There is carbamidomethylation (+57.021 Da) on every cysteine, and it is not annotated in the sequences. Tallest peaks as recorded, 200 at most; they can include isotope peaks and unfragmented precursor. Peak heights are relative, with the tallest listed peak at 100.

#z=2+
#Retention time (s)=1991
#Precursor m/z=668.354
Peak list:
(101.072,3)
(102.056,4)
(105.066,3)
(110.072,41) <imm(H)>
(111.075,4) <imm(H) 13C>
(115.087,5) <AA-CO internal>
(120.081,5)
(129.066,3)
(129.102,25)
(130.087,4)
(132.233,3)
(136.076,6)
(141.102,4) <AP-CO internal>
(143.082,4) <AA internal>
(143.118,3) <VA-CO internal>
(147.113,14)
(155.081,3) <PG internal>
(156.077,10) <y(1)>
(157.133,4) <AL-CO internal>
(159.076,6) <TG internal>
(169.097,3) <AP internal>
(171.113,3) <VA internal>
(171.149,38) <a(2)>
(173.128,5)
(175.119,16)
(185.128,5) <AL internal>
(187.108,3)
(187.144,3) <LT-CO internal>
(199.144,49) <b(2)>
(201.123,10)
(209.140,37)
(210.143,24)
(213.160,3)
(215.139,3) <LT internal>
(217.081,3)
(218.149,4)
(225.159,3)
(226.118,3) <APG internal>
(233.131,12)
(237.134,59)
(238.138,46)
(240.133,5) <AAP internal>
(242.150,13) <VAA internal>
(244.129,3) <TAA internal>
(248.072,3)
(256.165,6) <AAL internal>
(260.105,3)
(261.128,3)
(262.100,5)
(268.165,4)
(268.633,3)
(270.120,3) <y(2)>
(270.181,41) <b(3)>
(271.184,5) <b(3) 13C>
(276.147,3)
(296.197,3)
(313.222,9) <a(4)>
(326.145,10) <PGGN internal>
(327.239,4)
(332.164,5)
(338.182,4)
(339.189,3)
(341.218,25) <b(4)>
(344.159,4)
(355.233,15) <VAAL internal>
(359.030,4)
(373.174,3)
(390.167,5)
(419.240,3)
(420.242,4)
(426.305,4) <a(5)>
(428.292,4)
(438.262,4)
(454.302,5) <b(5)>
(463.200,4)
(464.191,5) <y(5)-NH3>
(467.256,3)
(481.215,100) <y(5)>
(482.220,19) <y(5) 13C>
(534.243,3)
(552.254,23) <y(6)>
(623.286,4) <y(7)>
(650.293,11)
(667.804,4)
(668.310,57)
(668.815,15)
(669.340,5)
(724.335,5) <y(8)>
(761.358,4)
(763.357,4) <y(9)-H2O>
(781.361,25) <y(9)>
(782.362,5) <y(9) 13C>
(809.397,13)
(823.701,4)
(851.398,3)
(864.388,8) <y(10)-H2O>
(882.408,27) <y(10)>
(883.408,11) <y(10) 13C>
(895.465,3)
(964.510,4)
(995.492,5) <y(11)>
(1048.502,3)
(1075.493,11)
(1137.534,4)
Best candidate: VVAALTGTAAPGGNH
Confidence in the match: 99%
Modifications: none; Cleavages seen: 11 of 14; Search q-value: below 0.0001

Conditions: Sample species: Myxococcus xanthus DK 1622. The sample: strain: DK1622 derivative. Peptides were generated by digestion with trypsin. Measurements were performed with Q Exactive as the instrument.